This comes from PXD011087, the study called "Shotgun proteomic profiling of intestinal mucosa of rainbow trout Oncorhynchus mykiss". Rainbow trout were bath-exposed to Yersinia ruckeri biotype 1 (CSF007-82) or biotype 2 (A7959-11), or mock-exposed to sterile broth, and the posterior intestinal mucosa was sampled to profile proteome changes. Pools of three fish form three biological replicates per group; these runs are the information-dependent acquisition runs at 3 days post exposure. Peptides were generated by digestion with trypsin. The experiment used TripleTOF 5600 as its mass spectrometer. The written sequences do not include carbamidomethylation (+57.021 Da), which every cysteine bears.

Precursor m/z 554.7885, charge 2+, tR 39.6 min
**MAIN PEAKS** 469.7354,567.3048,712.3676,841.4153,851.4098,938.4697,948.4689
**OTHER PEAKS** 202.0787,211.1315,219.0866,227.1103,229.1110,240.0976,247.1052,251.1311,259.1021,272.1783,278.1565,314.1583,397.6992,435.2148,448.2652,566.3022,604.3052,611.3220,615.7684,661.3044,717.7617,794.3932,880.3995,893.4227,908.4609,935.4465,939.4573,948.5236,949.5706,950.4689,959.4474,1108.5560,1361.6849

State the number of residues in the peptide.
10 residues long.

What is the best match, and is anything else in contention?
VAPETYAVMK
Conf.: 99%

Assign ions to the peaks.
278.1565	y2
448.2652	y4
611.3220	y5
712.3676	y6
841.4153	y7
938.4697	y8
469.7354	y8^2

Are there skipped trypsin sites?
No missed sites.

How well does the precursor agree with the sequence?
The computed m/z is 554.7890; the error is therefore -0.9 ppm.

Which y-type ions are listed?
y2, y4, y5, y6, y7 and y8.